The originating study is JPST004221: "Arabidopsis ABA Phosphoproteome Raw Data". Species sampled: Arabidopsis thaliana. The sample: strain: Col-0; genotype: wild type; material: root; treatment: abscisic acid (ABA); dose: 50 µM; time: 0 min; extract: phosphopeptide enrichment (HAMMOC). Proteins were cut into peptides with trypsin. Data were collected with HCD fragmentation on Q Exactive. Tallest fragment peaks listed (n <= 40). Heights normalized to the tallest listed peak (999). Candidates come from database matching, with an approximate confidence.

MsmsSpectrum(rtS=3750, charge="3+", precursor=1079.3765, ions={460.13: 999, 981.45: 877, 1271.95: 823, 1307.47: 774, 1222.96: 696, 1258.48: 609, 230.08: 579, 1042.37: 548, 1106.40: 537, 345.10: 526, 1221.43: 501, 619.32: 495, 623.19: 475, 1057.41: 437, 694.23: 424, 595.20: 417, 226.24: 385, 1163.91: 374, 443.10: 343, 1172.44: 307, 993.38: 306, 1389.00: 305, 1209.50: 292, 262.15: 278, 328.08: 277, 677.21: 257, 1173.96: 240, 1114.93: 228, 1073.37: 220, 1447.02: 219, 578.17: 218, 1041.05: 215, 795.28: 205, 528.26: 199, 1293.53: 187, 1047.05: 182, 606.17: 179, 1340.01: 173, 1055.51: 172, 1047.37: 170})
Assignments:
262.15	y(2) +SR
619.32	y(5) +PLM[Oxidation]
1055.51	y(8) +LRS[Phospho]
528.26	y(8) 2+
1042.37	y(17) 2+
1106.40	y(19) 2+ +GA
1163.91	y(20) 2+ +D
1221.43	y(21) 2+ +D
1271.95	y(22) 2+ +T
1307.47	y(23) 2+ +A
1389.00	y(24) 2+ +Y
230.08	b(2) +DN
345.10	b(3) +D
460.13	b(4) +D
623.19	b(5) +Y
694.23	b(6) +A
795.28	b(7) +T
993.38	y(17)-H3PO4 2+
1057.41	y(19)-H3PO4 2+
1114.93	y(20)-H3PO4 2+
1172.44	y(21)-H3PO4 2+
1222.96	y(22)-H3PO4 2+
1258.48	y(23)-H3PO4 2+
1340.01	y(24)-H3PO4 2+
328.08	b(3)-NH3
443.10	b(4)-NH3
606.17	b(5)-NH3
677.21	b(6)-NH3
595.20	a(5)
1073.37	precursor-H2O 3+
Best hit: DNDDYATDDGAGDDDDS[Phospho]DNDLRS[Phospho]PLM[Oxidation]SR
Posterior probability: 0.90
Mods: phosphorylation on S17, phosphorylation on S23 and oxidation on M26
Elemental formula: C118H180N36O65P2S
Monoisotopic mass: 3235.1082 Da
Precursor error: -0.2 ppm
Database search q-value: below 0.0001
Species: Arabidopsis thaliana
Order not shown by the fragments: D1-N2, G10-A11, G12-D20, L21-S23, P24-M26, S27-R28